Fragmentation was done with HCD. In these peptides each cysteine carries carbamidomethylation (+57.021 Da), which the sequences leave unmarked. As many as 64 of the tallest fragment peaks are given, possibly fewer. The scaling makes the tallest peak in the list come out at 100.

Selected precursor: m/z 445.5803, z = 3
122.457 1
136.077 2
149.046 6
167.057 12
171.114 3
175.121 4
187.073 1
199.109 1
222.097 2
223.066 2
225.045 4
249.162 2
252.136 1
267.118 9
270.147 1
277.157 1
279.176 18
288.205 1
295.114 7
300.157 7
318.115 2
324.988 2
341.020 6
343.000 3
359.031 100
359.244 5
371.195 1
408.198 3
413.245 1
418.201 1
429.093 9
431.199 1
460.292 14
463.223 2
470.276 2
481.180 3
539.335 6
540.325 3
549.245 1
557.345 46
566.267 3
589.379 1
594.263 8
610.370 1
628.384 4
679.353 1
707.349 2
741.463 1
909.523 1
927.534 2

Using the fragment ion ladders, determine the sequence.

Taking the precursor at m/z 445.5803 with its charge of 3+, we get a neutral mass of 1333.719 Da.

y ladder as read from the C-terminus, with water plus a proton (19.018) as the base:
y1 175.121: +156.103 = R
y2 288.205: +113.084 = L/I
y3 359.244: +71.039 = A
y4 460.292: +101.048 = T
y5 557.345: +97.053 = P
y6 628.384: +71.039 = A
y7 741.463: +113.079 = L/I
y(n) 927.534: +186.071 = a gap, perhaps W, or A + D, or E + G
Delta (MH+ - last y): 407.19 = residues not identified by this step

b series | from N-terminus | start H+ (1.007):
b2 295.114: +294.107 = a gap, perhaps F + M(+15.99), or M + Y
b3 408.198: +113.084 = L/I
b(n) 594.263: +186.065 = a gap, perhaps W, or A + D, or E + G
b(n) 707.349: +113.086 = L/I

Putting the steps together: [294.107 Da]L[186.065 Da]LAPTALR. This is not a full sequence. Mass does not tell L from I, so L stands for either.

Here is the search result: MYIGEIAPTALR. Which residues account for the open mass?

Gap 294.107 -> MY (294.104)
Gap 186.065 -> GE (186.064)
The whole peptide comes to 1333.706 Da, against 1333.719 measured.

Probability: 99%
Identified fragments: immonium Y 136.077; internal IG 171.114; y1 175.121; internal GE 187.073; internal PT 199.109; internal YI-28 249.162; internal APT-18 252.136; a2 267.118; internal APT 270.147; internal YI 277.157; y5^2+ 279.176; y2 288.205; b2 295.114; internal IGE 300.157; y3 359.244; internal GEIA 371.195; b3 408.198; internal IGEI 413.245; y4 460.292; internal YIGE 463.223; y5-18 539.335; y5 557.345; a5 566.267; b5 594.263; y6-18 610.370; y6 628.384; a6 679.353; b6 707.349; y7 741.463; y9-18 909.523; y9 927.534